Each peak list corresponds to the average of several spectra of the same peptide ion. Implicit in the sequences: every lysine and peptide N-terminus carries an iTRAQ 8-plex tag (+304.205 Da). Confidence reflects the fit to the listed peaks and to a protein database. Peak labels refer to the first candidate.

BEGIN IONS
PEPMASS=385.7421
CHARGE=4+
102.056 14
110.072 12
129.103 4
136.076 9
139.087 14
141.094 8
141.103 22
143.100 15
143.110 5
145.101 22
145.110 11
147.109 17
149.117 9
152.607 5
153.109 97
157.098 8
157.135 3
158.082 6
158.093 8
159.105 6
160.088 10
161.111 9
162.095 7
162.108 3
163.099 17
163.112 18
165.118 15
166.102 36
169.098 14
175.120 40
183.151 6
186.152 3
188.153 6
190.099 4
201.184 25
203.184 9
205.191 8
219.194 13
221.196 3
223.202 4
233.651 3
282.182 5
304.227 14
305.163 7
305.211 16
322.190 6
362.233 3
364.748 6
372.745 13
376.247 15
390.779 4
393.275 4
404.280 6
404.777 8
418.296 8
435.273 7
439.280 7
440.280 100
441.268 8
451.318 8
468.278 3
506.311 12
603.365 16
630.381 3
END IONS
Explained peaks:
175.120  y1
322.190  y2
435.273  y3
506.311  y4
603.365  y5
376.247  b1
404.777  b2++
158.093  y1-NH3
305.163  y2-NH3
102.056  E immonium
305.211  intact tag
Call: AKEPALFR (fairly high)
Modifications: only the fixed ones
Bond coverage: 7 of 7
Organism: Escherichia coli
Residues the ladder does not order: none

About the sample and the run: The material is from Escherichia coli. Fragmentation method: HCD.